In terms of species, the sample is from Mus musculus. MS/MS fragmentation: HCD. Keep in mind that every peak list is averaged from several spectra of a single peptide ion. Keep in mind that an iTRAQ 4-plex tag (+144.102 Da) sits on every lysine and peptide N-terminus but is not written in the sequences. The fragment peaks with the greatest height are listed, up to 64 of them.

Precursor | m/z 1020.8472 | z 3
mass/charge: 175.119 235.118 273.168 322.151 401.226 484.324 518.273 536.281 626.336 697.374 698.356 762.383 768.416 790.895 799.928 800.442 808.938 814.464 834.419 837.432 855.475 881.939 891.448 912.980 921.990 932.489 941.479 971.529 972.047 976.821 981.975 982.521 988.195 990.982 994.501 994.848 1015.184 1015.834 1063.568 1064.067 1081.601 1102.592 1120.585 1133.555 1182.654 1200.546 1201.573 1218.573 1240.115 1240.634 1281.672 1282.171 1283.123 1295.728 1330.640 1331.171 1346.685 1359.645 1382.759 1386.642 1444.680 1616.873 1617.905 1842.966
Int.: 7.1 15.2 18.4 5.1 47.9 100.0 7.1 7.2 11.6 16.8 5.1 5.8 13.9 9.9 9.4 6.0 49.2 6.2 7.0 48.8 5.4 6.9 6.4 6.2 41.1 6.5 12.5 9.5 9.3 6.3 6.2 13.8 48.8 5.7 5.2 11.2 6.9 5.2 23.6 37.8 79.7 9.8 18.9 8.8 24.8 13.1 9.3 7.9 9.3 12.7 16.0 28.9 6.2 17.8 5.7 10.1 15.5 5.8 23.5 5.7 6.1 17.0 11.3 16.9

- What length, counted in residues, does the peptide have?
  27 amino acid residues.

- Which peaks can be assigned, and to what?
  175.119  y1 +R
484.324  y4 +PLV
1081.601  y10
1182.654  y11 +T
1295.728  y12 +L
1382.759  y13 +S
1616.873  y15 +PH
808.938  y15^2+
1842.966  y17 +PE
921.990  y17^2+
971.529  y18^2+ +V
1063.568  y20^2+ +PS
1330.640  y25^2+
273.168  b1 +Q
401.226  b2 +Q
626.336  b4 +PQ
697.374  b5 +A
768.416  b6 +A
1218.573  b10
1444.680  b12 +PE
799.928  y15-18^2+
800.442  y15-17^2+
912.980  y17-18^2+
1281.672  y25-98^2+
837.432  b7-98
1120.585  b10-98
1200.546  b10-18
1346.685  b12-98
790.895  b14-98^2+
834.419  b15-98^2+
941.479  b17-98^2+
981.975  b17-17^2+
1240.115  b23-98^2+
988.195  prec-98^3+
1015.184  prec-17^3+
235.118  int PH
322.151  int PHS
536.281  int PHSLT
972.047  y18^2+ 13C
1064.067  y20^2+ 13C
1240.634  b23-98^2+ 13C
1282.171  y25-98^2+ 13C

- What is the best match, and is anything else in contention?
  QQPQAAS[Phospho]PSVPEPHSLTPVAQSDPLVR
Confidence in the match: 98%